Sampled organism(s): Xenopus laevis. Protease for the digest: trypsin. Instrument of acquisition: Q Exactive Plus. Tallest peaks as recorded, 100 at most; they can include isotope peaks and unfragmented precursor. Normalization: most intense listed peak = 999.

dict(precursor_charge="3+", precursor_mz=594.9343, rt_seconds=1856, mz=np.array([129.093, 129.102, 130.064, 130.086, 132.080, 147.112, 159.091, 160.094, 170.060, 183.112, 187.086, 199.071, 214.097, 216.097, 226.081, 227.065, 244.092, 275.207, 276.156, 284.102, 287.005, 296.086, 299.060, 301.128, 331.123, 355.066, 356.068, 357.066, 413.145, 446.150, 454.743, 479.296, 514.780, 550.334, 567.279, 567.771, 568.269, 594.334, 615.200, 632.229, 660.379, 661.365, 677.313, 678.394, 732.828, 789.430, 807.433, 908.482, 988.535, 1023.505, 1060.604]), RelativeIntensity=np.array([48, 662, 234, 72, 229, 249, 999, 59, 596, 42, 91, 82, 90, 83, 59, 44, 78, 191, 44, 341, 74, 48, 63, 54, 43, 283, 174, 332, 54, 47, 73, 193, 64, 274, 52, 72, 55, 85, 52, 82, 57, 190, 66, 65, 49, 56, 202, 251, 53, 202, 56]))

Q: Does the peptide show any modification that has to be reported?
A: None.

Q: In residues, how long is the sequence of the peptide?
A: 15 amino acid residues.

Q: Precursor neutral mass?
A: Mass (neutral) 1781.781 Da, computed as (m/z − 1.00728) × 3.

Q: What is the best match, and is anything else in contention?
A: WNESDQDTEQAGFKK
Reliability: 99%

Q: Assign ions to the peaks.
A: {"129.102": "y1-H2O", "130.086": "y1-NH3", "147.112": "y1", "159.091": "imm(W)", "160.094": "imm(W) iso1", "216.097": "internal-NE-CO", "226.081": "internal-NE-H2O", "244.092": "internal-NE", "275.207": "y2", "284.102": "b2-NH3", "301.128": "b2", "331.123": "internal-NES", "413.145": "b3-NH3", "446.150": "internal-NESD", "454.743": "y8 2+", "479.296": "y4", "550.334": "y5", "567.279": "y10-H2O 2+", "567.771": "y10-NH3 2+", "568.269": "y10-NH3 2+ iso1", "615.200": "b5-NH3", "632.229": "b5", "661.365": "y6-NH3", "677.313": "y12 2+", "678.394": "y6", "732.828": "y13-H2O 2+", "807.433": "y7", "908.482": "y8", "1023.505": "y9"}

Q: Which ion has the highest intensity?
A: The annotation at m/z 159.091 is imm(W), which stands for the immonium ion of tryptophan.

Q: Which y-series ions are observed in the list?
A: y1, y2, y4, y5, y6, y7, y8, y9 and y12.

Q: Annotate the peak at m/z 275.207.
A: The identity of the m/z 275.207 peak is y2: the last 2 residues (KK), charge 1+.